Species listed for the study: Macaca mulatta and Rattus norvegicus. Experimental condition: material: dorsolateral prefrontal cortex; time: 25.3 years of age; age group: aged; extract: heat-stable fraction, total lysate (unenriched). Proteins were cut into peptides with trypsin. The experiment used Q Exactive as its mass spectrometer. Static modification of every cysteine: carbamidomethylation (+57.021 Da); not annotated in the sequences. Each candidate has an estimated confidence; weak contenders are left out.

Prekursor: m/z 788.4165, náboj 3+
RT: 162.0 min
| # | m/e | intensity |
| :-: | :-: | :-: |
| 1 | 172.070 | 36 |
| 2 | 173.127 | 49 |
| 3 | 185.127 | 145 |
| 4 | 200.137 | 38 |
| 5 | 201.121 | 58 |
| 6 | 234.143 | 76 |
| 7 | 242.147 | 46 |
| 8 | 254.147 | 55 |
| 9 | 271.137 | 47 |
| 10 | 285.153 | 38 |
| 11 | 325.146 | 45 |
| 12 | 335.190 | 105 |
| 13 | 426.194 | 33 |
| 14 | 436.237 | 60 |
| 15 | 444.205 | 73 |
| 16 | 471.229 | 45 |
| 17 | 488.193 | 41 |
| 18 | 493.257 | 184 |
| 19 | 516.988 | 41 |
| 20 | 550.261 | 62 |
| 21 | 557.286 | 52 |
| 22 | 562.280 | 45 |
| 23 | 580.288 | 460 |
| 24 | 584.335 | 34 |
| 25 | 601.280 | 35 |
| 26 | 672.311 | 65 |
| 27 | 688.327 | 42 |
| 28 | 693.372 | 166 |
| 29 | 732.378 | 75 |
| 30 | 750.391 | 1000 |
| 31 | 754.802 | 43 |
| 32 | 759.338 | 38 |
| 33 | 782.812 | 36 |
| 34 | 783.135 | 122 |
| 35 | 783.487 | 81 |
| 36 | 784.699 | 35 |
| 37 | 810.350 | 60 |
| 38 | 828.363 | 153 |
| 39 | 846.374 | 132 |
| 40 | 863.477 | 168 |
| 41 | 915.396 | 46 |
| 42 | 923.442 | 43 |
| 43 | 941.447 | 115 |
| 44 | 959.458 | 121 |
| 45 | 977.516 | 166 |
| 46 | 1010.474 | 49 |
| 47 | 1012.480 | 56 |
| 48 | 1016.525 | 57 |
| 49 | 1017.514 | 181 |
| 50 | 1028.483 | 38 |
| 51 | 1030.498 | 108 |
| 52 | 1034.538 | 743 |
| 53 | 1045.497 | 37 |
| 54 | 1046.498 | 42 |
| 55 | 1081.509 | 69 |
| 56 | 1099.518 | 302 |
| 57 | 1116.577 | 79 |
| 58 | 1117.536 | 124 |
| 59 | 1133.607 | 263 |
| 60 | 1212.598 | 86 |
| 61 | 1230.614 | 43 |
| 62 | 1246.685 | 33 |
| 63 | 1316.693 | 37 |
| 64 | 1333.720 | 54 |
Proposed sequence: ALGSDLDSSLASLVGNLGISGTTSK
Confidence in the match: 99%
Other candidates: n/a
Elemental formula: C99H171N27O39; Theoretical neutral mass: 2362.2227 Da; Mass error: +2.1 ppm; Intensity explained: 84%; Bonds covered: 21 of 24; Taxon: Macaca mulatta; Neutral mass: 2362.228 Da; Order not shown by the fragments: A1-L2, S4-D5, S24-K25
Fragment annotation: [(172.070, "GN internal"), (173.127, "SL-CO internal"), (185.127, "b(2)"), (201.121, "SL internal"), (234.143, "y(2)"), (242.147, "b(3)"), (271.137, "VGN internal"), (285.153, "GNL internal"), (335.190, "y(3)"), (426.194, "b(5)-H2O"), (436.237, "y(4)"), (444.205, "b(5)"), (493.257, "y(5)"), (557.286, "b(6)"), (562.280, "y(6)-H2O"), (580.288, "y(6)"), (672.311, "b(7)"), (693.372, "y(7)"), (732.378, "y(8)-H2O"), (750.391, "y(8)"), (759.338, "b(8)"), (828.363, "b(9)-H2O"), (846.374, "b(9)"), (863.477, "y(9)"), (941.447, "b(10)-H2O"), (959.458, "b(10)"), (977.516, "y(10)"), (1012.480, "b(11)-H2O"), (1016.525, "y(11)-H2O"), (1017.514, "y(11)-NH3"), (1030.498, "b(11)"), (1034.538, "y(11)"), (1099.518, "b(12)-H2O"), (1116.577, "y(12)-NH3"), (1117.536, "b(12)"), (1133.607, "y(12)"), (1212.598, "b(13)-H2O"), (1230.614, "b(13)"), (1246.685, "y(13)"), (1316.693, "y(14)-NH3"), (1333.720, "y(14)")]